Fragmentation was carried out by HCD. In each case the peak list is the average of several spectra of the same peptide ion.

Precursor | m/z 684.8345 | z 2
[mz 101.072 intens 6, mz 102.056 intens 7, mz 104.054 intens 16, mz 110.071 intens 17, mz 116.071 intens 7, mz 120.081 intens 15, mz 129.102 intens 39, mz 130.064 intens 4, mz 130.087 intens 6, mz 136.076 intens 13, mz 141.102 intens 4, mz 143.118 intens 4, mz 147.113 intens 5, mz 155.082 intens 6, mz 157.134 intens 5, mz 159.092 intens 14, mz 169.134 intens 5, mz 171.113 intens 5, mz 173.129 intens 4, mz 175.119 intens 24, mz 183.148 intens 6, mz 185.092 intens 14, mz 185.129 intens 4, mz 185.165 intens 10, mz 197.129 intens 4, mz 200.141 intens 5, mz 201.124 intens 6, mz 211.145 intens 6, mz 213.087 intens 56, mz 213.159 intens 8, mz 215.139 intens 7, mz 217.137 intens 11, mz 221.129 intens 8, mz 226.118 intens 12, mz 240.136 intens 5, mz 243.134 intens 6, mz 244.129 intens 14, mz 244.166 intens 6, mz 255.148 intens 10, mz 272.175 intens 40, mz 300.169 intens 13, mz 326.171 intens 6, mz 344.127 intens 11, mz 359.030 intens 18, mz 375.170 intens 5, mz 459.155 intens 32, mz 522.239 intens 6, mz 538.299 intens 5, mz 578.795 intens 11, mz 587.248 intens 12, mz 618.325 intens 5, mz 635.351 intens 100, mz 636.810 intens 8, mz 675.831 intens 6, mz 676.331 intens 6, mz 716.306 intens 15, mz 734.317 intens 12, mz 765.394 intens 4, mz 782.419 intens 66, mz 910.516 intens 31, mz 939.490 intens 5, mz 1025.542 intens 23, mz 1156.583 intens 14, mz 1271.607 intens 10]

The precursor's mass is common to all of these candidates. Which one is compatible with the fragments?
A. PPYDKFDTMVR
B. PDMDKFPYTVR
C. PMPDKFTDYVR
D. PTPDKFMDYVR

Result: B, PDMDKFPYTVR. Counting the matched b and y ions gives 2 for A, 14 for B, 2 for C and 2 for D.

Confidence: 99%
What each peak is: {"imm M": 104.054, "imm F": 120.081, "imm Y": 136.076, "int TV-CO": 173.129, "y1": 175.119, "a2": 185.092, "int TV": 201.124, "b2": 213.087, "int DK": 244.129, "b3": 344.127, "int MDK": 375.170, "b4": 459.155, "int MDKF": 522.239, "y4": 538.299, "y9^2": 578.795, "b5": 587.248, "y5-NH3": 618.325, "y5": 635.351, "precursor-H2O^2": 675.831, "precursor-H2O^2+i": 676.331, "b6-H2O": 716.306, "b6": 734.317, "y6-NH3": 765.394, "y6": 782.419, "y7": 910.516, "y8": 1025.542, "y9": 1156.583, "y10": 1271.607}